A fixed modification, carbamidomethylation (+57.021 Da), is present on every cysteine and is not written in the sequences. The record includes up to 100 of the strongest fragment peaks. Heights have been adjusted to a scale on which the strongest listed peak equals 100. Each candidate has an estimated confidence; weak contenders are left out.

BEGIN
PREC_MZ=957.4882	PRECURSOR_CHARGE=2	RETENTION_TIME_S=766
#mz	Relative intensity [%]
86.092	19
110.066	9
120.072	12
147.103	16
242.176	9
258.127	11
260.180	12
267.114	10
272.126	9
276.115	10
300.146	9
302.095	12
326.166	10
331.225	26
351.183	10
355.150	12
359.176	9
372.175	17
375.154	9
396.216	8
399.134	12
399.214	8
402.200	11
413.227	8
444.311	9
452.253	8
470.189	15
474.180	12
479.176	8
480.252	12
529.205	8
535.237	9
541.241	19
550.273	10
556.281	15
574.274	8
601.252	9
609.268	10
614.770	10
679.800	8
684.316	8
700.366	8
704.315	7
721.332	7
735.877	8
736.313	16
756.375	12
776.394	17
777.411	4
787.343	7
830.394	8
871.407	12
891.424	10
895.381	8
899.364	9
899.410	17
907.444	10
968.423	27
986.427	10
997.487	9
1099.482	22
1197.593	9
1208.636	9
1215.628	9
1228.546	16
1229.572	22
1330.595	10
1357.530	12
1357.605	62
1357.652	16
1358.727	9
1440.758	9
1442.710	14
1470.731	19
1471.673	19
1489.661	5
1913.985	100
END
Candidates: {"DRSDYVYSIEELIALK": 0.90}
PTMs: none
Monoisotopic mass: 1912.9782 Da
Mass error: -8.5 ppm
Matched intensity: 21%
Bonds covered: 7 of 15
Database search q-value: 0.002
Observed mass: 1912.962 Da
Order not fixed by the main ion series: D1-V6, Y7-S8, A14-K16
Marked peaks:
y3+: 331.225
y4+: 444.311
b6+: 736.313
b8+: 986.427
b9+: 1099.482
b10+: 1228.546
b10++: 614.770
b11+: 1357.605
b8-H2O+: 968.423
b9-H2O++: 541.241

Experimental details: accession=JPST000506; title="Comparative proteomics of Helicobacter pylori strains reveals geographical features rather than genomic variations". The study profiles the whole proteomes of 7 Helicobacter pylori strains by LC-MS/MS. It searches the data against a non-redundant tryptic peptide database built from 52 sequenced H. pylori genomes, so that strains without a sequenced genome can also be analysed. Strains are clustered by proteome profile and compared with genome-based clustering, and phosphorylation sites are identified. Experimental condition: organism: Helicobacter pylori. The enzyme used for digestion was trypsin.